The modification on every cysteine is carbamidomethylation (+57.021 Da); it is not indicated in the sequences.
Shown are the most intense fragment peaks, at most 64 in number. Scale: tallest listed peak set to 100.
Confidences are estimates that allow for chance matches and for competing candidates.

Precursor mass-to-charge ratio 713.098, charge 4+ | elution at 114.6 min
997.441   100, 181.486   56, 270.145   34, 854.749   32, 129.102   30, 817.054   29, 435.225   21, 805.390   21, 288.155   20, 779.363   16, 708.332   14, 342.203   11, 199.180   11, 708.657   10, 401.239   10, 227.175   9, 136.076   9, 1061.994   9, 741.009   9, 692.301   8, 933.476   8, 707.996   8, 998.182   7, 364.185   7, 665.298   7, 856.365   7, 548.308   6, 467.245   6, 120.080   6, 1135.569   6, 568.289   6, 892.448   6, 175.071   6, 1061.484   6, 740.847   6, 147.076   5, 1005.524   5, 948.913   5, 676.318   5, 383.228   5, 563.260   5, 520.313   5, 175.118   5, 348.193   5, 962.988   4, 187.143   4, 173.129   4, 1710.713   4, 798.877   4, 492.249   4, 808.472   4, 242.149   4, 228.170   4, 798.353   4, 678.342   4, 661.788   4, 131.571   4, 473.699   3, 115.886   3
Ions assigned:
997.441	y(16)^2
270.145	b(3)-18
854.749	y(21)^3
817.054	y(20)^3
805.390	y(6)
288.155	b(3)
779.363	y(19)^3
708.332	y(17)^3 isotope
342.203	LLD internal
199.180	IL-28 internal
401.239	b(4)
227.175	IL internal
1061.994	y(17)^2 isotope
741.009	y(18)^3
692.301	y(5)
933.476	y(7)
707.996	y(17)^3
665.298	y(16)^3
467.245	y(7)^2
1135.569	y(9)
568.289	y(9)^2
892.448	y(22)^3
175.071	b(2)
1061.484	y(17)^2
740.847	y(12)^2
147.076	a(2)
948.913	y(15)^2
676.318	y(11)^2
383.228	b(4)-18
563.260	y(4)
175.118	y(1)
1710.713	y(14)
228.170	VK internal
798.353	y(13)^2
Call: SSILLDVKPWDDETDMAKLEECVR - secure
Cleavages seen: 18 of 23
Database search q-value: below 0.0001
Organism: Homo sapiens
Neutral mass: 2848.363 Da
Residues the ladder does not order: T14-D15, M16-A17, E21-V23

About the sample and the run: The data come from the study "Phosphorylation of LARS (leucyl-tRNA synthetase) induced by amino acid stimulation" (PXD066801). The sample is from Homo sapiens. Conditions of this sample: strain: HEK293T; material: cells; genotype: overexpression of FLAG-tagged LARS; extract: anti-FLAG affinity purification, in-gel digest of LARS band. Protease: trypsin. Source instrument: Orbitrap Eclipse.